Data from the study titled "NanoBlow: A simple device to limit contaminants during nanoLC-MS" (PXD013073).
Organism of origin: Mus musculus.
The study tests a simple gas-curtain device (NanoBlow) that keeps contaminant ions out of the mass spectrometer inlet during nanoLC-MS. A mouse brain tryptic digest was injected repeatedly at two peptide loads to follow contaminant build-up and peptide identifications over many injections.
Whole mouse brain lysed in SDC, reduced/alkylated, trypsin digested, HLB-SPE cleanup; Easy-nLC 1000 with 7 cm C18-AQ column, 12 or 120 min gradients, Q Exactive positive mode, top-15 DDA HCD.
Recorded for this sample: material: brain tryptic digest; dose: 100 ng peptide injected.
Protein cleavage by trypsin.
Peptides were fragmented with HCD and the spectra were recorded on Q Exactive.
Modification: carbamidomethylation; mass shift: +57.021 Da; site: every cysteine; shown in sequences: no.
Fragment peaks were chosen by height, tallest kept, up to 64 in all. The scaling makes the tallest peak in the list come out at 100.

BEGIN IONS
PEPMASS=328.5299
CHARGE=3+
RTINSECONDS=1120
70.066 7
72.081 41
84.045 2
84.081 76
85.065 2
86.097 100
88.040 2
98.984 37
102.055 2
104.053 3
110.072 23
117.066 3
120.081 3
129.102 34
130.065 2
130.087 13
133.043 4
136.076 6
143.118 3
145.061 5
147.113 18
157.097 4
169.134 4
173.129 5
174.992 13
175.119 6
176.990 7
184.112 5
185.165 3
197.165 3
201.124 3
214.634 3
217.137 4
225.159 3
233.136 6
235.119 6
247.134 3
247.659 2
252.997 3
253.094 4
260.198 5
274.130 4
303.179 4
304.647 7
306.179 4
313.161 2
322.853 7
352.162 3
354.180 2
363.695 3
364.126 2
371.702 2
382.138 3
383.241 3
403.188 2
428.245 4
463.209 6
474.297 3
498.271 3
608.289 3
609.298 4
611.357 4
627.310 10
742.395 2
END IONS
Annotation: 72.08: Imm-V; 84.08: Imm-K-NH3; 86.10: Imm-L/I; 88.04: Imm-D; 104.05: Imm-M; 110.07: Imm-H; 129.10: y1-H2O; 130.09: y1-NH3; 147.11: y1; 225.16: b2-NH3; 247.13: b4-NH3^2; 253.09: internal-HD; 260.20: y2; 304.65: b5-NH3^2; 306.18: y5^2; 313.16: b5^2; 322.85: prec-NH3^3; 352.16: internal-HDV; 354.18: b6-NH3^2; 371.70: y6^2; 428.25: y7^2; 474.30: y4; 608.29: b5-NH3; 611.36: y5; 742.40: y6
Peptide: KIMHDVIK (high, 99%)
PTMs: none | Chemical formula: C44H78N12O11S | Mass error: +4.6 ppm | Share of listed intensity explained: 65% | Neutral mass: 982.568 Da | Order not shown by the fragments: none